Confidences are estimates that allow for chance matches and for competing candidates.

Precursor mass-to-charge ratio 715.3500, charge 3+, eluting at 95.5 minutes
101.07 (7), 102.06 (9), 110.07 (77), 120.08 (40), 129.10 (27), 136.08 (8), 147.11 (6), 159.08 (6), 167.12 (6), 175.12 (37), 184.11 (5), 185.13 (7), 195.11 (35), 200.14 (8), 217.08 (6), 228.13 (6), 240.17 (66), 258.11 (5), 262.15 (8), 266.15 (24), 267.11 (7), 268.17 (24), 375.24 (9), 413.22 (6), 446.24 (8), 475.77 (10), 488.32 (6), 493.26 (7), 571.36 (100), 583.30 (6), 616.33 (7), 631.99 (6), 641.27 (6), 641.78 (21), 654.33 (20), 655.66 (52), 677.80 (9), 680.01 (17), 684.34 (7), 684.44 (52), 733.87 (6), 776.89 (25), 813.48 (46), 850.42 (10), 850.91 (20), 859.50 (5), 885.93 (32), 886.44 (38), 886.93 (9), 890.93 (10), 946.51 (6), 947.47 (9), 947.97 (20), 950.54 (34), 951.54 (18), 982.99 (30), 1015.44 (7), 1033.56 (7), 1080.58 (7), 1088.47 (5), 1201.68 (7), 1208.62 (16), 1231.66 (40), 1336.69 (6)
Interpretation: [+42.0106]-M[+15.9949]ALAFSEQEEHELPVLSR (prob. 99%)
Calculated mass: 2143.0256 Da
Intensity explained: 51%
Source protein: SAM and SH3 domain-containing protein 3 (SASH3, O75995)
Species: Homo sapiens
Residues whose order the peaks leave open: M1-L3, S6-E7, P14-V15
Assignments:
101.07  imm. Q
102.06  imm. E
110.07  imm. H
120.08  imm. F
175.12  y1
185.13  internal AL
217.08  internal SE
258.11  internal EQ
262.15  y2
267.11  internal EH
375.24  y3
475.77  y8²⁺
571.36  y5
684.44  y6
776.89  y13²⁺
813.48  y7
850.42  y14²⁺
850.91  y14²⁺+i
885.93  y15²⁺
886.44  y15²⁺+i
950.54  y8
1208.62  y10
1336.69  y11

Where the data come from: Source species: Homo sapiens. Conditions of this sample: material: peripheral blood mononuclear cells; treatment: inflammatory stimulation plus dexamethasone; extract: cytoplasmic proteins. The sample was digested using trypsin. Fragmentation method: HCD.